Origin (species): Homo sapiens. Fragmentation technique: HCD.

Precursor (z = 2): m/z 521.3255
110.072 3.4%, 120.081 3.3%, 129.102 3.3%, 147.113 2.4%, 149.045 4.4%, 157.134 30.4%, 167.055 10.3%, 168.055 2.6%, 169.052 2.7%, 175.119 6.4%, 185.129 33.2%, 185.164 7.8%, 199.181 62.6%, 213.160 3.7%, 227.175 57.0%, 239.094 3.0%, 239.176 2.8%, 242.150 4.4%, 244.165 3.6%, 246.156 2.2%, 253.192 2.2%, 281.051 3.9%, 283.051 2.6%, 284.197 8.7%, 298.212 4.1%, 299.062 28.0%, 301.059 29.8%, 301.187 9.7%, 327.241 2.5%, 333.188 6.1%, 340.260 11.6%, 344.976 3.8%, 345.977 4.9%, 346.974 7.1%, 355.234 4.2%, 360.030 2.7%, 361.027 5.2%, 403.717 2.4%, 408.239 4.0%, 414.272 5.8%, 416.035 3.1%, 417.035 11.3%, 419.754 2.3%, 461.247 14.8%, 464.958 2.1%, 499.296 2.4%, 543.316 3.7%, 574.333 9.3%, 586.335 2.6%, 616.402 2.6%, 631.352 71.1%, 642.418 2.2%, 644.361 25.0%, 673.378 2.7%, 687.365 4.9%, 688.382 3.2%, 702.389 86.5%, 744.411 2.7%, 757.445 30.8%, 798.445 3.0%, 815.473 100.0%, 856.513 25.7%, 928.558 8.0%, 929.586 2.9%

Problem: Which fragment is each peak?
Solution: 157.134 (int(LA-CO)) | 175.119 (y1) | 185.129 (int(LA)) | 199.181 (a2) | 227.175 (b2) | 242.150 (int(LQ)) | 246.156 (y2) | 298.212 (int(LLA)) | 333.188 (y3) | 340.260 (b3) | 355.234 (int(LLAG)) | 408.239 (y8++) | 461.247 (y4) | 574.333 (y5) | 631.352 (y6) | 702.389 (y7) | 798.445 (y8-NH3) | 815.473 (y8) | 928.558 (y9)

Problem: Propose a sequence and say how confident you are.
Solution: LLLAGLQSAR (confidence 99%)